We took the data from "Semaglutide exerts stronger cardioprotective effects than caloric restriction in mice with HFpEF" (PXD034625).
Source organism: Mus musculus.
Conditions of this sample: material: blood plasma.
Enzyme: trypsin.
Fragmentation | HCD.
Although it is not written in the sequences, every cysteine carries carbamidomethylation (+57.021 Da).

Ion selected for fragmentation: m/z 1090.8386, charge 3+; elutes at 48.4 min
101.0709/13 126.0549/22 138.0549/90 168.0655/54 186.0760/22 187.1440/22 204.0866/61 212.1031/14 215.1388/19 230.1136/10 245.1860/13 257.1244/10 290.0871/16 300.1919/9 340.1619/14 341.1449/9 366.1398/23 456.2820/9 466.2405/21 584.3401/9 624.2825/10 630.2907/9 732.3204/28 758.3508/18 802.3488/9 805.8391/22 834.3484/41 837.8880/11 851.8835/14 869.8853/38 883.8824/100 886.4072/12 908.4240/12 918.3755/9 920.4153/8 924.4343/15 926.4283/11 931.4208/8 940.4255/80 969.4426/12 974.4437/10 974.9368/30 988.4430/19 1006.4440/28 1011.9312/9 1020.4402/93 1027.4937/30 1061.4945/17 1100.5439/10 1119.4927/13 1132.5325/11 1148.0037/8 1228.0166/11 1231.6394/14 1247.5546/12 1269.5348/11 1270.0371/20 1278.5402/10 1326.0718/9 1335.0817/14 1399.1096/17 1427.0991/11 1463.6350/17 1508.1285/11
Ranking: {"RPPDAGGCLHADTDM(+15.99)GVLCPTGCTLQQTLL": 0.99}
Mods: oxidation on M15; Explained intensity: 55%; Bonds covered: 18 of 29; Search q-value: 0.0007; Protein: Fibrinogen beta chain (Fgb, Q8K0E8); Species: Mus musculus; Termini: one end was not made by the enzyme
Assignments: 245.1860: y2+ | 1231.6394: y11+ | 466.2405: b4+ | 924.4343: b9+ | 1061.4945: b10+ | 1132.5325: b11+ | 1247.5546: b12+ | 624.2825: b12++ | 1463.6350: b14+ | 732.3204: b14++ | 805.8391: b15++ | 834.3484: b16++ | 883.8824: b17++ | 940.4255: b18++ | 1020.4402: b19++ | 1119.4927: b21++ | 1148.0037: b22++ | 1228.0166: b23++ | 1278.5402: b24++ | 1335.0817: b25++ | 1399.1096: b26++ | 456.2820: y4-H2O+ | 584.3401: y5-H2O+ | 931.4208: b18-H2O++ | 1011.9312: b19-NH3++ | 1269.5348: b24-H2O++ | 1270.0371: b24-NH3++ | 1326.0718: b25-H2O++ | 187.1440: int(TL-CO) | 212.1031: int(QT-H2O) | 215.1388: int(TL) | 230.1136: int(QT) | 257.1244: int(QQ) | 341.1449: int(PDAG) | 630.2907: int(PTGCTL) | 101.0709: imm(Q)